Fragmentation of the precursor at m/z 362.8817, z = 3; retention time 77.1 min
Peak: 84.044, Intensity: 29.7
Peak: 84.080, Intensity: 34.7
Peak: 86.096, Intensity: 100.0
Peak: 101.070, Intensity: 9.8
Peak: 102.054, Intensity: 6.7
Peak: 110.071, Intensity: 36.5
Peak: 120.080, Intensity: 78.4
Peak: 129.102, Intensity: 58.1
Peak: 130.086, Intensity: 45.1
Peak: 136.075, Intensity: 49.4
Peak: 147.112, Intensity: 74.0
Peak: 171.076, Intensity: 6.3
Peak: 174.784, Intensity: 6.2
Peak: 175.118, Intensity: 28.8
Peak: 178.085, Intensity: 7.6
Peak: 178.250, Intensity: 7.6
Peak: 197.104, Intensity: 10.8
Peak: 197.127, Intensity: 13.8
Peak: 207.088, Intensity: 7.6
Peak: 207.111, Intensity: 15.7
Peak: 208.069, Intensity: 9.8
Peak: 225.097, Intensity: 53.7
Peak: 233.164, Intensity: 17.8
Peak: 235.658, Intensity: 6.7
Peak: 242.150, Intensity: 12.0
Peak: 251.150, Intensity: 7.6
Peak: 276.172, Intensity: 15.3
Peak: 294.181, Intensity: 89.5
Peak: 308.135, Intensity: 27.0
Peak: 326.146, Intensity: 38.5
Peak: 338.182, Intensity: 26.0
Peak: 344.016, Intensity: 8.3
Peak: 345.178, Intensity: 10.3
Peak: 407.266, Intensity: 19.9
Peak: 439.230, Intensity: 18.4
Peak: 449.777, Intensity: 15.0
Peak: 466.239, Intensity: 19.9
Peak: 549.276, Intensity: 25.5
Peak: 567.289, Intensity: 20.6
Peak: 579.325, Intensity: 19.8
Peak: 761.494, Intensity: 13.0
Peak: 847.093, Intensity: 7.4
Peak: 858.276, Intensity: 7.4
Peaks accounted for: y1 147.112 | y2 294.181 | y3 407.266 | y6 761.494 | y7++ 449.777 | b3 326.146 | b4 439.230 | b5 567.289 | y1-H2O 129.102 | y1-NH3 130.086 | y2-H2O 276.172 | b2-H2O 171.076 | b3-H2O 308.135 | b5-H2O 549.276 | int(SH-CO) 197.104 | int(SH-H2O) 207.088 | int(SH) 225.097 | int(IQ) 242.150 | int(HI) 251.150 | int(SHI) 338.182 | int(SHIQ) 466.239 | immonium Q-NH3 84.044 | immonium K-NH3 84.080 | immonium L/I 86.096 | immonium Q 101.070 | immonium H 110.071 | immonium F 120.080
Rank 1: TSHIQLIFK
P(correct): 0.99
Formula: C51H83N13O13; Calculated monoisotopic mass: 1085.6233 Da; Backbone bonds with an ion: 7 of 8; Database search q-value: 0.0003; Residues the ladder does not order: T1-S2

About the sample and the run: Recorded for this sample: organism: Saccharomyces cerevisiae. Proteins were subjected to digestion with trypsin. Ions fragmented via HCD.